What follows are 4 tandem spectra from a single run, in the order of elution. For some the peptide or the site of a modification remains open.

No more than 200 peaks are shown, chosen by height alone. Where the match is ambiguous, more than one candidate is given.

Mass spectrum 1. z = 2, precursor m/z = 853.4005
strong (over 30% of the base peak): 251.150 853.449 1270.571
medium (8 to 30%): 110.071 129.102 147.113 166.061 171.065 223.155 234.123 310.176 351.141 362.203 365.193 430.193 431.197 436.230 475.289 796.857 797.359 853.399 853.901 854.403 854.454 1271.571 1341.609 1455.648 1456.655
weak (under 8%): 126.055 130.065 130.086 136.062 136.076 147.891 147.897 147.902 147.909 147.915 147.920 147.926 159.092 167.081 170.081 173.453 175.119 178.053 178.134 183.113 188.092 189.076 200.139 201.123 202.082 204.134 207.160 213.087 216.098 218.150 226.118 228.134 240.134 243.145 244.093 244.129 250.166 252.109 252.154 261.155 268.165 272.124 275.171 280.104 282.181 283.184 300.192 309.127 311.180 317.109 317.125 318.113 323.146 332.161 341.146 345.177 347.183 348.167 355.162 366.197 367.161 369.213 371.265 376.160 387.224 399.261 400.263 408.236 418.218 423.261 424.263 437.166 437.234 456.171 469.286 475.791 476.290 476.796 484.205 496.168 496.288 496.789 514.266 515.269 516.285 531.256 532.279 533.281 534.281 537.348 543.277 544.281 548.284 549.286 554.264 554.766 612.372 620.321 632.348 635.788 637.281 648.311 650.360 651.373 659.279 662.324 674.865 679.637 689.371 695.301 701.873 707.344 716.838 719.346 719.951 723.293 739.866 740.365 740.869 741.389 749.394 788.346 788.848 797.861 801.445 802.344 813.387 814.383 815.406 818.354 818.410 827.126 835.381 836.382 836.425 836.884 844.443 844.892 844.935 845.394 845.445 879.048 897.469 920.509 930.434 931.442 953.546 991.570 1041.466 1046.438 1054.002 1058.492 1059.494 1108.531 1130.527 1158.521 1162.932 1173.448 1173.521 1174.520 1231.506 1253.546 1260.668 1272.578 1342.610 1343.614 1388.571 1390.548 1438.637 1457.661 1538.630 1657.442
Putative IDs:
1) LHNAPDQDN[Ammonia-loss]GIWTNK (moderate)
Peak annotations: [(110.071, "imm H"), (129.102, "y_1-H2O"), (130.086, "y_1-NH3"), (147.113, "y_1"), (159.092, "imm W"), (213.087, "int. PD"), (216.098, "int. TN"), (223.155, "a_2"), (243.145, "y_2-H2O"), (244.093, "int. DQ"), (244.129, "y_2-NH3"), (251.150, "b_2"), (252.109, "int. HN"), (252.154, "b_2 13C"), (261.155, "y_2"), (323.146, "int. HNA"), (341.146, "int. PDQ"), (345.177, "y_3-NH3"), (347.183, "b_3-H2O"), (348.167, "b_3-NH3"), (362.203, "y_3"), (365.193, "b_3"), (366.197, "b_3 13C"), (408.236, "a_4"), (418.218, "b_4-H2O"), (436.230, "b_4"), (437.234, "b_4 13C"), (456.171, "int. PDQD"), (531.256, "y_4-NH3"), (533.281, "b_5"), (534.281, "b_5 13C"), (548.284, "y_4"), (549.286, "y_4 13C"), (635.788, "y_11^2"), (648.311, "b_6"), (788.346, "y_14-NH3^2"), (788.848, "y_14-NH3^2 13C"), (796.857, "y_14^2"), (797.359, "y_14^2 13C"), (797.861, "y_14^2 13C2"), (815.406, "y_7"), (844.892, "precursor-NH3^2"), (845.394, "precursor-NH3^2 13C"), (853.399, "precursor^2"), (853.901, "precursor^2 13C"), (854.403, "precursor^2 13C2"), (930.434, "y_8"), (931.442, "y_8 13C"), (1041.466, "y_9-NH3"), (1058.492, "y_9"), (1059.494, "y_9 13C"), (1130.527, "a_11"), (1158.521, "b_11"), (1173.521, "y_10"), (1174.520, "y_10 13C"), (1253.546, "y_11-NH3"), (1270.571, "y_11"), (1271.571, "y_11 13C"), (1272.578, "y_11 13C2"), (1341.609, "y_12"), (1342.610, "y_12 13C"), (1343.614, "y_12 13C2"), (1438.637, "y_13-NH3"), (1455.648, "y_13"), (1456.655, "y_13 13C"), (1457.661, "y_13 13C2")]

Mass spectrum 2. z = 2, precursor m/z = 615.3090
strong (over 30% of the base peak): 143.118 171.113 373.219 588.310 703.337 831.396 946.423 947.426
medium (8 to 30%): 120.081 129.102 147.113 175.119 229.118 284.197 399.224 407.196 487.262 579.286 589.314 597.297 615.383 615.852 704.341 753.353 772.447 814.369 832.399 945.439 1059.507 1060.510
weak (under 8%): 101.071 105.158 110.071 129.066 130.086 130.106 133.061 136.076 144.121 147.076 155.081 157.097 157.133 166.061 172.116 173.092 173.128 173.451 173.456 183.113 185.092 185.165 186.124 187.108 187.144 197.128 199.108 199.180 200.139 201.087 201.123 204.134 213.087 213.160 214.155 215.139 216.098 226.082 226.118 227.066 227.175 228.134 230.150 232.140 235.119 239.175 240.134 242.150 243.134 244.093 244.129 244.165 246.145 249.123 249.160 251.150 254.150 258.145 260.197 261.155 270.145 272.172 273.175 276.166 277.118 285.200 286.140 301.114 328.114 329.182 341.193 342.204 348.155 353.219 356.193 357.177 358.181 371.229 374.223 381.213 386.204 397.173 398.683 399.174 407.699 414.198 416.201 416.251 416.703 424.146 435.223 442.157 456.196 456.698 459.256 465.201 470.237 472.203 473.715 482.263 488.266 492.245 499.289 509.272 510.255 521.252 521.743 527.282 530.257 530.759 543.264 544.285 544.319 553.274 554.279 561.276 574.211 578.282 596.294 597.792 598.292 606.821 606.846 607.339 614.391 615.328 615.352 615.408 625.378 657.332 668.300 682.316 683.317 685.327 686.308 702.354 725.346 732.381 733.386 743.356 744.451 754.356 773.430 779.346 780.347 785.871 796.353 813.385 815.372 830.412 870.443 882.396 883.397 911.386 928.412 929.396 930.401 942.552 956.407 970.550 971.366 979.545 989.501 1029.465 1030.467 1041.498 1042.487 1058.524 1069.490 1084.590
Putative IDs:
1) GLLDQN[Deamidated]TNPTR (very high)
PTMs: deamidation on N6
Organism: Sulfurospirillum multivorans
Peak annotations: [(101.071, "imm Q"), (143.118, "a_2"), (144.121, "a_2 13C"), (171.113, "b_2"), (172.116, "b_2 13C"), (175.119, "y_1"), (199.108, "int. PT"), (199.180, "int. LL-CO"), (201.123, "int. LD-CO"), (216.098, "int. TN"), (227.175, "int. LL"), (229.118, "int. LD"), (244.093, "int. DQ"), (276.166, "y_2"), (284.197, "b_3"), (285.200, "b_3 13C"), (342.204, "int. LLD"), (356.193, "y_3-NH3"), (357.177, "int. LDQ"), (358.181, "int. LDQ 13C"), (371.229, "a_4"), (373.219, "y_3"), (374.223, "y_3 13C"), (381.213, "b_4-H2O"), (399.224, "b_4"), (407.196, "y_7-H2O^2"), (407.699, "y_7-H2O^2 13C"), (414.198, "int. TNPT"), (416.201, "y_7^2"), (416.703, "y_7^2 13C"), (465.201, "y_8-NH3^2"), (470.237, "y_4-NH3"), (472.203, "int. LDQN[Deamidated]"), (473.715, "y_8^2"), (487.262, "y_4"), (488.266, "y_4 13C"), (499.289, "a_5"), (509.272, "b_5-H2O"), (510.255, "b_5-NH3"), (521.252, "y_9-H2O^2"), (521.743, "y_9-NH3^2"), (527.282, "b_5"), (530.257, "y_9^2"), (530.759, "y_9^2 13C"), (578.282, "y_10-NH3^2"), (588.310, "y_5"), (589.314, "y_5 13C"), (685.327, "y_6-H2O"), (686.308, "y_6-NH3"), (703.337, "y_6"), (704.341, "y_6 13C"), (725.346, "b_7-H2O"), (743.356, "b_7"), (813.385, "y_7-H2O"), (814.369, "y_7-NH3"), (815.372, "y_7-NH3 13C"), (831.396, "y_7"), (832.399, "y_7 13C"), (928.412, "y_8-H2O"), (929.396, "y_8-NH3"), (930.401, "y_8-NH3 13C"), (946.423, "y_8"), (947.426, "y_8 13C"), (1041.498, "y_9-H2O"), (1042.487, "y_9-NH3"), (1059.507, "y_9"), (1060.510, "y_9 13C")]

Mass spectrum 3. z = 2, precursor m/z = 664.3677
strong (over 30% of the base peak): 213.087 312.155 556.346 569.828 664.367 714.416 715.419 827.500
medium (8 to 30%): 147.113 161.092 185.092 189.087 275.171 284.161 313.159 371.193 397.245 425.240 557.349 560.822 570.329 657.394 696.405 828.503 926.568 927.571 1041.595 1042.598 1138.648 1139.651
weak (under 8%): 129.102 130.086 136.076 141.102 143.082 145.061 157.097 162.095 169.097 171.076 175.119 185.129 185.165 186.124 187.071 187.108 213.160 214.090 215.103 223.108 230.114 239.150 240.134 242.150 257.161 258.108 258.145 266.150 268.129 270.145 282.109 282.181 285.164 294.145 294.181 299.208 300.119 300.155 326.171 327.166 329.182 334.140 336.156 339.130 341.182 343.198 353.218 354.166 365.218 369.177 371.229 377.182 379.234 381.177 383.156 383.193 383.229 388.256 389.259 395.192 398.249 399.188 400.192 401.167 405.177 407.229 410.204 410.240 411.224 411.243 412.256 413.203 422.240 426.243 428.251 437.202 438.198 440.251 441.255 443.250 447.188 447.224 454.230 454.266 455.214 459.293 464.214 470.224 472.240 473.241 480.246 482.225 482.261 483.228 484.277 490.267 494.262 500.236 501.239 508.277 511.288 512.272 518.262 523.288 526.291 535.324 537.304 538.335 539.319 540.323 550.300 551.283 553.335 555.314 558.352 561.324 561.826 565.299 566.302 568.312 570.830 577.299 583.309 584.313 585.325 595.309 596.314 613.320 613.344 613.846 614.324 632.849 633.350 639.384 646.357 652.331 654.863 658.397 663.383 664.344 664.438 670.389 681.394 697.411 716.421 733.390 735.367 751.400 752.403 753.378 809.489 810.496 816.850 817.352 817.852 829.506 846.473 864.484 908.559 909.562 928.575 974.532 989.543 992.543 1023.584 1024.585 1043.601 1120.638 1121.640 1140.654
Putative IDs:
1) TSPDVLGTPALQK via the M+1 peak (very high)
PTMs: none
Organism: Sulfurospirillum multivorans
Peak annotations: [(129.102, "y_1-H2O"), (130.086, "y_1-NH3"), (141.102, "int. PA-CO"), (147.113, "y_1"), (157.097, "int. SP-CO"), (161.092, "a_2"), (162.095, "a_2 13C"), (169.097, "int. PA"), (171.076, "b_2-H2O"), (185.092, "int. SP"), (185.129, "int. AL"), (185.165, "int. VL-CO"), (187.108, "int. DV-CO"), (189.087, "b_2"), (213.087, "int. PD"), (213.160, "int. VL"), (214.090, "int. PD 13C"), (215.103, "int. DV"), (242.150, "int. LQ"), (257.161, "y_2-H2O"), (258.145, "a_3"), (268.129, "b_3-H2O"), (270.145, "int. TPA"), (275.171, "y_2"), (282.109, "int. SPD-H2O"), (282.181, "int. PAL"), (300.119, "int. SPD"), (312.155, "int. PDV"), (313.159, "int. PDV 13C"), (327.166, "int. GTPA"), (371.229, "y_3-NH3"), (383.156, "b_4-H2O"), (383.229, "int. TPAL"), (388.256, "y_3"), (389.259, "y_3 13C"), (399.188, "int. SPDV"), (400.192, "int. SPDV 13C"), (401.167, "b_4"), (410.240, "int. PALQ"), (411.243, "int. PALQ 13C"), (425.240, "int. PDVL"), (426.243, "int. PDVL 13C"), (459.293, "y_4"), (472.240, "a_5"), (473.241, "a_5 13C"), (482.225, "b_5-H2O"), (482.261, "int. PDVLG"), (483.228, "b_5-H2O 13C"), (500.236, "b_5"), (501.239, "b_5 13C"), (539.319, "y_5-NH3"), (540.323, "y_5-NH3 13C"), (556.346, "y_5"), (557.349, "y_5 13C"), (558.352, "y_5 13C2"), (560.822, "y_11-H2O^2"), (561.324, "y_11-H2O^2 13C"), (561.826, "y_11-H2O^2 13C2"), (569.828, "y_11^2"), (570.329, "y_11^2 13C"), (570.830, "y_11^2 13C2"), (583.309, "int. PDVLGT"), (584.313, "int. PDVLGT 13C"), (585.325, "a_6"), (595.309, "b_6-H2O"), (596.314, "b_6-H2O 13C"), (613.320, "b_6"), (613.344, "y_12^2"), (613.846, "y_12^2 13C"), (614.324, "b_6 13C"), (639.384, "y_6-H2O"), (652.331, "b_7-H2O"), (654.863, "precursor-H2O^2"), (657.394, "y_6"), (658.397, "y_6 13C"), (696.405, "y_7-H2O"), (697.411, "y_7-H2O 13C"), (714.416, "y_7"), (715.419, "y_7 13C"), (716.421, "y_7 13C2"), (753.378, "b_8-H2O"), (809.489, "y_8-H2O"), (810.496, "y_8-H2O 13C"), (827.500, "y_8"), (828.503, "y_8 13C"), (829.506, "y_8 13C2"), (908.559, "y_9-H2O"), (909.562, "y_9-H2O 13C"), (926.568, "y_9"), (927.571, "y_9 13C"), (928.575, "y_9 13C2"), (1023.584, "y_10-H2O"), (1024.585, "y_10-H2O 13C"), (1041.595, "y_10"), (1042.598, "y_10 13C"), (1043.601, "y_10 13C2"), (1120.638, "y_11-H2O"), (1121.640, "y_11-H2O 13C"), (1138.648, "y_11"), (1139.651, "y_11 13C"), (1140.654, "y_11 13C2")]

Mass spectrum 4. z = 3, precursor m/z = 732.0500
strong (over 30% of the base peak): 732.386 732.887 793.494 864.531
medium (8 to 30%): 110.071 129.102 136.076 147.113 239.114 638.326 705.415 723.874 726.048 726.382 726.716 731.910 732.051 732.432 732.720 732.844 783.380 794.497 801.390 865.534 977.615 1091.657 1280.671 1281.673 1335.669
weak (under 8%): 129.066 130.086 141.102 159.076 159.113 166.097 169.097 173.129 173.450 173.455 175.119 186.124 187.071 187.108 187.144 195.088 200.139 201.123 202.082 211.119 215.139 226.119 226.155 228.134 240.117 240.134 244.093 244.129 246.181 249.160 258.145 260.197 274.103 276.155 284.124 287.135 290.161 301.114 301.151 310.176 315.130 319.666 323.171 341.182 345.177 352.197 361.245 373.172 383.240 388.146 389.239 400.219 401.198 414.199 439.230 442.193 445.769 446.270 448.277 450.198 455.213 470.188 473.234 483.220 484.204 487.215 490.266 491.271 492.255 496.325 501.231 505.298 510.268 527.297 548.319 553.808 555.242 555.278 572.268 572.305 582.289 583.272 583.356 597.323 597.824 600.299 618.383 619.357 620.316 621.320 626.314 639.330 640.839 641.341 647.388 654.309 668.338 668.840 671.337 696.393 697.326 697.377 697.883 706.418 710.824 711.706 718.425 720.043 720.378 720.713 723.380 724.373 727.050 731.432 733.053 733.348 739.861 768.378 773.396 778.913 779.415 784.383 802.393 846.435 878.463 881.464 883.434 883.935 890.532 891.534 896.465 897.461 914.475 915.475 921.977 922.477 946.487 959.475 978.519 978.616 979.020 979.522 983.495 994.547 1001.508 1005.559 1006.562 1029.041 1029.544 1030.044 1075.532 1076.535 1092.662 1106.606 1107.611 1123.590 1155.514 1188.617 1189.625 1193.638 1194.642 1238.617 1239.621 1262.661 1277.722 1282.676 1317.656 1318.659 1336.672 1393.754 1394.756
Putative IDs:
1) HTLSAQYISSTDK[Carbamidomethyl]SLGSTLK (high)
PTMs: carbamidomethylation on K13
Organism: Sulfurospirillum multivorans
Peak annotations: [(110.071, "imm H"), (129.102, "y_1-H2O"), (130.086, "y_1-NH3"), (136.076, "imm Y"), (147.113, "y_1"), (159.076, "int. SA"), (173.129, "int. LS-CO"), (187.144, "int. TL-CO"), (201.123, "int. LS"), (211.119, "a_2"), (215.139, "int. TL"), (239.114, "b_2"), (240.117, "b_2 13C"), (240.134, "int. SLG-H2O"), (258.145, "int. SLG"), (260.197, "y_2"), (287.135, "int. SAQ"), (301.151, "int. DK[Carbamidomethyl]"), (319.666, "b_6^2"), (345.177, "int. SLGS"), (352.197, "b_3"), (361.245, "y_3"), (400.219, "int. LSAQ"), (401.198, "b_7^2"), (439.230, "b_4"), (445.769, "y_8^2"), (446.270, "y_8^2 13C"), (448.277, "y_4"), (450.198, "int. SAQY"), (492.255, "b_5-H2O"), (505.298, "y_5"), (510.268, "b_5"), (553.808, "y_10^2"), (597.323, "y_11^2"), (597.824, "y_11^2 13C"), (618.383, "y_6"), (620.316, "b_6-H2O"), (621.320, "b_6-H2O 13C"), (638.326, "b_6"), (639.330, "b_6 13C"), (640.839, "y_12^2"), (641.341, "y_12^2 13C"), (697.377, "y_13^2"), (697.883, "y_13^2 13C"), (705.415, "y_7"), (706.418, "y_7 13C"), (726.048, "precursor-H2O^3"), (726.382, "precursor-H2O^3 13C"), (726.716, "precursor-H2O^3 13C2"), (727.050, "precursor-H2O^3 13C3"), (732.051, "precursor^3"), (773.396, "a_7"), (778.913, "y_14^2"), (779.415, "y_14^2 13C"), (783.380, "b_7-H2O"), (784.383, "b_7-H2O 13C"), (801.390, "b_7"), (802.393, "b_7 13C"), (878.463, "y_16^2"), (890.532, "y_8"), (891.534, "y_8 13C"), (896.465, "b_8-H2O"), (897.461, "b_8-H2O 13C"), (914.475, "b_8"), (915.475, "b_8 13C"), (921.977, "y_17^2"), (922.477, "y_17^2 13C"), (978.519, "y_18^2"), (979.020, "y_18^2 13C"), (979.522, "y_18^2 13C2"), (983.495, "b_9-H2O"), (1001.508, "b_9"), (1005.559, "y_9"), (1006.562, "y_9 13C"), (1029.041, "y_19^2"), (1029.544, "y_19^2 13C"), (1030.044, "y_19^2 13C2"), (1106.606, "y_10"), (1107.611, "y_10 13C"), (1193.638, "y_11"), (1194.642, "y_11 13C"), (1262.661, "y_12-H2O"), (1280.671, "y_12"), (1281.673, "y_12 13C"), (1282.676, "y_12 13C2"), (1393.754, "y_13"), (1394.756, "y_13 13C")]

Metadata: Species in the dataset: Sulfurospirillum multivorans and Sulfurospirillum cavolei NBRC 109482. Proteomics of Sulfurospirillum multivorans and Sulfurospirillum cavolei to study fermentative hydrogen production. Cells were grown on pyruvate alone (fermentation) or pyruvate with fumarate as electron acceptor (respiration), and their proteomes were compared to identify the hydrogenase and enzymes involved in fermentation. Conditions of this sample: material: cells; extract: crude extract, short SDS gel cleanup. Proteolytic enzyme: trypsin. Mass spectrometer Orbitrap Fusion, fragmentation HCD.